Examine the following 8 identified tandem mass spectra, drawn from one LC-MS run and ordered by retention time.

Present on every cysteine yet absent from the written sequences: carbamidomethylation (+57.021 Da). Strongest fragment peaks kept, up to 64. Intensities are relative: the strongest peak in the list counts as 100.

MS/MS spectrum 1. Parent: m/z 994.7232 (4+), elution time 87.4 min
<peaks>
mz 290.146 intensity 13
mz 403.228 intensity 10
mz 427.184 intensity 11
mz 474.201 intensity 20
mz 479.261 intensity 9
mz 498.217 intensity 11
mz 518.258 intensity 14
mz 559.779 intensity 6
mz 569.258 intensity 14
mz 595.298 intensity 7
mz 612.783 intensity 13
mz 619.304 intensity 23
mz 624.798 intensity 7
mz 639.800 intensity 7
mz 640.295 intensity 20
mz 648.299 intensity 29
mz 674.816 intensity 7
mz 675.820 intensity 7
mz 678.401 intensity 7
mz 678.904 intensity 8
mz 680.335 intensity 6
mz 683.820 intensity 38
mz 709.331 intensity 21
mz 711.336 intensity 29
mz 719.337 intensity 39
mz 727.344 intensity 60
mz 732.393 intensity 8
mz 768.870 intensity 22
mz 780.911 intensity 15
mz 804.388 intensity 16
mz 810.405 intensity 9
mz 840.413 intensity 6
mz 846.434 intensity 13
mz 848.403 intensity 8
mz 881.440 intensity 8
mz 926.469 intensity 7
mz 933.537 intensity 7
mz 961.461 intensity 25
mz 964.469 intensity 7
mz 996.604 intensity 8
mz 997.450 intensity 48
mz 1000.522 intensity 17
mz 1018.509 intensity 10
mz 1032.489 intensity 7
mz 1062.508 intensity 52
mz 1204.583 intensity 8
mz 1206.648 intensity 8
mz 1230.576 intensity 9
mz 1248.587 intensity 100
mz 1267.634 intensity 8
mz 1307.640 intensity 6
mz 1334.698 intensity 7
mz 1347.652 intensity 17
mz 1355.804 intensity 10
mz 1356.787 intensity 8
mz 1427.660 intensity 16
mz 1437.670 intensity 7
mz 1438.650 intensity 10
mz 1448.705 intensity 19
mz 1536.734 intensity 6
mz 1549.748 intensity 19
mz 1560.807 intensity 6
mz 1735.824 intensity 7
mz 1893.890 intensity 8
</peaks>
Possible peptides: {"M(ox)TPQPGVPAEEAAAAVAAESSTGTWTTVWTDNLTDLDR": "90%"}
Mods: oxidation on M1
Peak labels: y2 +DR 290.146, y3 +L 403.228, y4 +D 518.258, y5 +T 619.304, y6 +L 732.393, y7 +N 846.434, y8 +D 961.461, y9 +T 1062.508, y10 +W 1248.587, y10²⁺ 624.798, y11 +V 1347.652, y12 +T 1448.705, y13 +T 1549.748, y14 +W 1735.824, y16 +GT 1893.890, b4 474.201, b7 +PGV 727.344, b15 1437.670, b16 +V 1536.734, y10-H2O 1230.576, y18-H2O²⁺ 1032.489, b7-H2O 709.331, PAEE internal 427.184, PQPGV internal 479.261, PAEEA internal 498.217, PAEEAA internal 569.258

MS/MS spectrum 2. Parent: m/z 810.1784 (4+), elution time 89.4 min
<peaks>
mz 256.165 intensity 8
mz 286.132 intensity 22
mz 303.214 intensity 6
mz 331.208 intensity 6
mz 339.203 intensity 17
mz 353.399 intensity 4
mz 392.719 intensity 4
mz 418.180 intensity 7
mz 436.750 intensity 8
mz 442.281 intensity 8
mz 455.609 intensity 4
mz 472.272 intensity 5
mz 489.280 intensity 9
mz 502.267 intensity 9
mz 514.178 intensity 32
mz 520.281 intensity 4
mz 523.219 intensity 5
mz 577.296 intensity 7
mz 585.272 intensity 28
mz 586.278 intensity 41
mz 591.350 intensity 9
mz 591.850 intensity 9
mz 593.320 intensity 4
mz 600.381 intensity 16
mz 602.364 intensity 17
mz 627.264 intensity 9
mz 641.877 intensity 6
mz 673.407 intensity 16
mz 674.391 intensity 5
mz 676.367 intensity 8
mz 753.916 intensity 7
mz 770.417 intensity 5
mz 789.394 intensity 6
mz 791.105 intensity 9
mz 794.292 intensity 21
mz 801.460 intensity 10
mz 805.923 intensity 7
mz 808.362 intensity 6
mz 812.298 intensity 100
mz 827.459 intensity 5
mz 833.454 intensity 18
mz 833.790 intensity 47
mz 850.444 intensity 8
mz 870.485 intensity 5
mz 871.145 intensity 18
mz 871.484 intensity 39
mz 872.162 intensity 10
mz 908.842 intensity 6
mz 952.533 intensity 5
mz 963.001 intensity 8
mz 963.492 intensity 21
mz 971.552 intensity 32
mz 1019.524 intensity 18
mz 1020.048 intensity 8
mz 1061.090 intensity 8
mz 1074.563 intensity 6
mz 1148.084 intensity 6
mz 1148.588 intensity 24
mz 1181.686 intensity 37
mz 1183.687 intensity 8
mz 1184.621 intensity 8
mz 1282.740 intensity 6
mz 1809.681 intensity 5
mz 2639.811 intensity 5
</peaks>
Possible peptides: {"(pyro)-QDTGELLGAHIIGIHASDLIQEAAQAIADRK": "90%"}
Mods: cyclisation to pyroglutamate on the N-terminus
Peak labels: y2 +RK 303.214, y4 +AD 489.280, y5 +I 602.364, y6 +A 673.407, y7 +Q 801.460, y8²⁺ +A 436.750, y9²⁺ +A 472.272, y16²⁺ 850.444, y24³⁺ 833.454, y25³⁺ +L 871.145, y26³⁺ +L 908.842, b5 514.178, b6 +L 627.264, b19²⁺ 963.001, b20²⁺ +I 1019.524, b22²⁺ +QE 1148.084, b23³⁺ +A 789.394, y7-NH3²⁺ 392.719, b21-H2O²⁺ 1074.563, parent-NH3⁴⁺ 805.923, AIA internal 256.165, y24³⁺ iso1 833.790, y25³⁺ iso1 871.484

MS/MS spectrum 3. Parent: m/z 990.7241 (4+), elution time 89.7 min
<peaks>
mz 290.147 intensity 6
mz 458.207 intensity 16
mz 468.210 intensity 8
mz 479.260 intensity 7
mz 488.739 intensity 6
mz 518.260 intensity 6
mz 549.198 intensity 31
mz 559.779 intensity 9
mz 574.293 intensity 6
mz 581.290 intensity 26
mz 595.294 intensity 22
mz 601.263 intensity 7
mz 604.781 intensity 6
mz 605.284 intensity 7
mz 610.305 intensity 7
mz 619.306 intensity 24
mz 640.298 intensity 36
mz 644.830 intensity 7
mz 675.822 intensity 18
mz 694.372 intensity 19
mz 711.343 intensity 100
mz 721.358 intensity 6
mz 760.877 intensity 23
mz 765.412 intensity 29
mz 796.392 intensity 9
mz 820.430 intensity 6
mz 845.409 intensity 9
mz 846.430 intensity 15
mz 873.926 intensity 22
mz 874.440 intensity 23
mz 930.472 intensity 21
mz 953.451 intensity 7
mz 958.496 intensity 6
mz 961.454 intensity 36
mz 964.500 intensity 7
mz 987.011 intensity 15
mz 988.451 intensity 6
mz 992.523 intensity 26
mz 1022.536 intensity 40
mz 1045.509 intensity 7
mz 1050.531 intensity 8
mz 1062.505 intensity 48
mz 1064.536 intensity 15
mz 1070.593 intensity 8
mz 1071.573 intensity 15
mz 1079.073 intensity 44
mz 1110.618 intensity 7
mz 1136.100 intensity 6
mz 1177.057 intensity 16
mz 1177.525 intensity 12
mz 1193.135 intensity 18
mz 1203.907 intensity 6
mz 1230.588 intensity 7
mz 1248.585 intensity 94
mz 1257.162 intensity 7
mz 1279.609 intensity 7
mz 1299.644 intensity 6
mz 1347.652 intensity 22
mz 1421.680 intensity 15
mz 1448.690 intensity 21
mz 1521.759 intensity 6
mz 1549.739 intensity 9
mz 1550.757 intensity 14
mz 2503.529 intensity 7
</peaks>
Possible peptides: {"MTPQPGVPAEEAAAAVAAESSTGTWTTVWTDNLTDLDR": "90%"}
Mods: none
Peak labels: y2 +DR 290.147, y4 +DL 518.260, y5 +T 619.306, y7 +NL 846.430, y8 +D 961.454, y9 +T 1062.505, y10 +W 1248.585, y11 +V 1347.652, y12 +T 1448.690, y13 +T 1549.739, b4 458.207, b7 +PGV 711.343, b13 1279.609, b15 +AA 1421.680, y10-H2O 1230.588, PQPGV internal 479.260

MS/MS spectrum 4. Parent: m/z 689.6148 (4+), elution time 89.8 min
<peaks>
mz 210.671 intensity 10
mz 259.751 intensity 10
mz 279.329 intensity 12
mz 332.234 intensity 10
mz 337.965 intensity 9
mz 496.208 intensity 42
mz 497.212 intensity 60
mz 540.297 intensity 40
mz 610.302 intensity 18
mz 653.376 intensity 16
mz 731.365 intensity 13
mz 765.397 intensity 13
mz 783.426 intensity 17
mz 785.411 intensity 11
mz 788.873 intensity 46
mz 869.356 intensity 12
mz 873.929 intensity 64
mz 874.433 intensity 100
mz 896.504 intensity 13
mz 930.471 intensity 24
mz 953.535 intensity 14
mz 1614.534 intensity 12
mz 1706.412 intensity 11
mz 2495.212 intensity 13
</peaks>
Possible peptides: {"ELQDIIAILGLDELSEEDRLTVDR": "90%"}
Mods: none
Peak labels: y10²⁺ 610.302, y12²⁺ +EL 731.365, y13²⁺ +D 788.873, y15²⁺ +GL 873.929, y16²⁺ +L 930.471, b7 783.426, b8 +I 896.504, y15²⁺ iso1 874.433

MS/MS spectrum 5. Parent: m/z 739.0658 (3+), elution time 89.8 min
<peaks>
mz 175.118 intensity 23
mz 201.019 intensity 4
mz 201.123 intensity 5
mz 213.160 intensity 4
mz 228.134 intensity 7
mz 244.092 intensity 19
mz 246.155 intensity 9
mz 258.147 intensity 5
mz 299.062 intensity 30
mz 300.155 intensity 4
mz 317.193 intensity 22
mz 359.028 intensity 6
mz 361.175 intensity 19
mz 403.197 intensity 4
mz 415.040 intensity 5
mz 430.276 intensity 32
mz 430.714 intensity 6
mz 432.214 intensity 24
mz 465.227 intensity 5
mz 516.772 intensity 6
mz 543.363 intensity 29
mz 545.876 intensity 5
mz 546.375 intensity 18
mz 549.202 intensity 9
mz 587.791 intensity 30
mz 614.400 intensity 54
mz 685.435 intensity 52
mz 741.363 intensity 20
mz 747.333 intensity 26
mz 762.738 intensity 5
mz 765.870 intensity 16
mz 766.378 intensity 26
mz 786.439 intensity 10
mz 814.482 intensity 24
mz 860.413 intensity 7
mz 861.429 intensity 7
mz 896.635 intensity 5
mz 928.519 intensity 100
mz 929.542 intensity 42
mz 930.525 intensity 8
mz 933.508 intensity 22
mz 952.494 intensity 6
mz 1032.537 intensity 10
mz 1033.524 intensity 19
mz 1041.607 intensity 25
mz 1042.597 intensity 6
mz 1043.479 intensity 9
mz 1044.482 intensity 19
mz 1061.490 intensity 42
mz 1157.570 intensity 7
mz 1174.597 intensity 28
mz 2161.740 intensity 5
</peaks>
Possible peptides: {"TPGFTGADLSNLLNEAAILAAR": "90%"}
Mods: none
Peak labels: y1 +R 175.118, y2 +A 246.155, y3 +A 317.193, y4 +L 430.276, y5 +I 543.363, y6 +A 614.400, y7 +A 685.435, y8 +E 814.482, y9 +N 928.519, y10 +L 1041.607, b4 403.197, b8 747.333, b9 +L 860.413, b11 +SN 1061.490, b11-H2O 1043.479, a3 228.134, LS internal 201.123, NE internal 244.092, ADL internal 300.155

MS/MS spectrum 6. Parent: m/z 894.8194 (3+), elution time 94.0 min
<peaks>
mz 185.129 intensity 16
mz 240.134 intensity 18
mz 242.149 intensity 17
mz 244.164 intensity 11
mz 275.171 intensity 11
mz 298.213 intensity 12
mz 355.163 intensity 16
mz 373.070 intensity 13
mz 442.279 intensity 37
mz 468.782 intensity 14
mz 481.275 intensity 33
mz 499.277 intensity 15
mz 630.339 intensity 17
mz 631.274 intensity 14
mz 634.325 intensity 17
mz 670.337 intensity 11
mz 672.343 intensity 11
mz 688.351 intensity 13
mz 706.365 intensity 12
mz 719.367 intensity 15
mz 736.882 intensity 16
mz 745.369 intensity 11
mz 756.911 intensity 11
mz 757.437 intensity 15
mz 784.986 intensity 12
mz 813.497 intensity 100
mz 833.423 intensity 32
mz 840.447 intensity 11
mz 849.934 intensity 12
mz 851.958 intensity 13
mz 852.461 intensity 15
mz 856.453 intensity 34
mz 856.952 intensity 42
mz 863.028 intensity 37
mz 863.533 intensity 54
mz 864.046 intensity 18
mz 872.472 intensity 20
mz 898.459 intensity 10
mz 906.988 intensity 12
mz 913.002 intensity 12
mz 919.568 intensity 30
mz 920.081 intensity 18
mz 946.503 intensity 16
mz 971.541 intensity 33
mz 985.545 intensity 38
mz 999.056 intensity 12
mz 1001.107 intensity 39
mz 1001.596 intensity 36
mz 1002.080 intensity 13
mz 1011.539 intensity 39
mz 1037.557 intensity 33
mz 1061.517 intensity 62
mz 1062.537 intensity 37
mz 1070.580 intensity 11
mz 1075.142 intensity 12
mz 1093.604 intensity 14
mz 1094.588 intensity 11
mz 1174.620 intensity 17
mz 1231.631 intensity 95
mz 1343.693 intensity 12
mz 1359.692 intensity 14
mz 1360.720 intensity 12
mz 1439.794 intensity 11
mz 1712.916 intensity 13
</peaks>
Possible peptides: {"TSELSAVGLLPAALQGIDIQAMLDGAK": "99%"}
Mods: none
Peak labels: y3 +GAK 275.171, y6 +MLD 634.325, y8 +QA 833.423, y9 +I 946.503, y10 +D 1061.517, y11 +I 1174.620, y12 +G 1231.631, y13 +Q 1359.692, y14²⁺ +L 736.882, y17²⁺ +PAA 856.453, y18²⁺ +L 913.002, b7 688.351, b8 +G 745.369, b10 +LL 971.541, b7-H2O 670.337, b9-H2O 840.447, PAA internal 240.134, PAALQ internal 481.275, y17²⁺ iso1 856.952

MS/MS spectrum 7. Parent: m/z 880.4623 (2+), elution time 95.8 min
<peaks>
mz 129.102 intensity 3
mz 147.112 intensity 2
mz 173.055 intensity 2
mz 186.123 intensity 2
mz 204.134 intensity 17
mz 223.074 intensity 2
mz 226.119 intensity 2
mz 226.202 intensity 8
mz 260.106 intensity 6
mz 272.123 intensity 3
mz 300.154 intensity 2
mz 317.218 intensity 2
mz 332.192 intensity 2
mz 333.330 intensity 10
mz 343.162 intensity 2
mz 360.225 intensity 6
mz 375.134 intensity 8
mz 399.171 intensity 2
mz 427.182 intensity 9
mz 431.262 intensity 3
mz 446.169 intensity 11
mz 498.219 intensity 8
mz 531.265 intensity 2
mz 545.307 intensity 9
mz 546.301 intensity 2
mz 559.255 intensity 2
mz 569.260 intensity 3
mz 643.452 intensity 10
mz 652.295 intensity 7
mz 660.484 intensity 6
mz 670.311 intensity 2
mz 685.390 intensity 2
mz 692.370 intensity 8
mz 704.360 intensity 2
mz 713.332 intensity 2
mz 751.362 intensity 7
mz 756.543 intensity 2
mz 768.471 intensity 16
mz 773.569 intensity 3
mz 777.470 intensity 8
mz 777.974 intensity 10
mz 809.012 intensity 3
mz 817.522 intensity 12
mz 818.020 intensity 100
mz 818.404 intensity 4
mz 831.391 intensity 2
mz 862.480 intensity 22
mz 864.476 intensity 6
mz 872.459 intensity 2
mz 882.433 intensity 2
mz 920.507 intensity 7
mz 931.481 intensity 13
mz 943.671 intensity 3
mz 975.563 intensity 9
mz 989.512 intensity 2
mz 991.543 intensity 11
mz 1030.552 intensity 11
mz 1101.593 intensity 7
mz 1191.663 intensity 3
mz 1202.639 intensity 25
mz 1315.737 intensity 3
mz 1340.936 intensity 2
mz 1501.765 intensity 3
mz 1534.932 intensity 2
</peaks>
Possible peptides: {"(pyro)-QSIDAATVAGDFLEVLK": "90%"}
Mods: cyclisation to pyroglutamate on the N-terminus
Peak labels: y1 +K 147.112, y8 920.507, y9 +A 991.543, y11 +TV 1191.663, b4 427.182, b5 +A 498.219, b6 +A 569.260, b7 +T 670.311, y1-H2O 129.102, y13-H2O 1315.737, b7-H2O 652.295, b8-H2O 751.362
Likely co-fragmented peptide: MQDAITAVINSADVQGK (2+, m/z 880.94): y2 204.134, b2 260.106, y3 332.192, b3 375.134, y4 431.262, b4 446.169, b5 559.255, y7 704.360, y8 818.404, y9 931.481, y10 1030.552, y11 1101.593, y12 1202.639

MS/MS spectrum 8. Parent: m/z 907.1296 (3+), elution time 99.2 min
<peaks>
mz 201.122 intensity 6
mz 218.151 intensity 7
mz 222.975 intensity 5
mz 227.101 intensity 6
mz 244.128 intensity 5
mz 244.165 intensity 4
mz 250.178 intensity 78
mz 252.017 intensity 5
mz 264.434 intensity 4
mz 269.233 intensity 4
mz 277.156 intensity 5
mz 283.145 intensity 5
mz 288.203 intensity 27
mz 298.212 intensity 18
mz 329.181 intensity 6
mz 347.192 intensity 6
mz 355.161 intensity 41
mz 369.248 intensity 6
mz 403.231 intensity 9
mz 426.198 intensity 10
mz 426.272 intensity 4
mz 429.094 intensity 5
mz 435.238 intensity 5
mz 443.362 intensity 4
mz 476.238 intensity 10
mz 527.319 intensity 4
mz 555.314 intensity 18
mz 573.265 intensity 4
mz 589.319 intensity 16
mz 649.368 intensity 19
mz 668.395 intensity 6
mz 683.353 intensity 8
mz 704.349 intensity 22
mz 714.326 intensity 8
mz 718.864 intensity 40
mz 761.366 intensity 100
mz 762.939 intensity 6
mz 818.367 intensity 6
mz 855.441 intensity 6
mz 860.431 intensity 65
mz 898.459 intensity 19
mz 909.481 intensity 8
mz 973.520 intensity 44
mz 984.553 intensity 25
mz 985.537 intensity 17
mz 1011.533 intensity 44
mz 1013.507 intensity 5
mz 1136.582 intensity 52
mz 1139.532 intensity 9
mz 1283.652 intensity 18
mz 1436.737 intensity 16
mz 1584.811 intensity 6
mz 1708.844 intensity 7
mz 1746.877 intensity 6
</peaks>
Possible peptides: {"AILAGELDDLPEQAFYLVGDIEEAK": "99%"}
Mods: none
Peak labels: y2 +AK 218.151, y3 +E 347.192, y4 +E 476.238, y5 +I 589.319, y6 +D 704.349, y7 +G 761.366, y8 +V 860.431, y9 +L 973.520, y10 +Y 1136.582, y11 +F 1283.652, y15 1708.844, b3 +AIL 298.212, b4 +A 369.248, b5 +G 426.272, b6 +E 555.314, b7 +L 668.395, b9 +DD 898.459, b10 +L 1011.533, b14 1436.737, b16 +FY 1746.877, y2-NH3 201.122, y3-H2O 329.181, a6 527.319, PE internal 227.101, YL internal 277.156, PEQ internal 355.161, PEQA internal 426.198, PEQAF internal 573.265

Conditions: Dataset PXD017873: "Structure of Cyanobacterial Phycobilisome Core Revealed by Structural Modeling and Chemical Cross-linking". The sample comes from Synechocystis sp. PCC 6803 substr. GT-S. Recorded for this sample: treatment: BS3 chemical cross-linking. Protein cleavage by trypsin. The instrument was Q Exactive HF.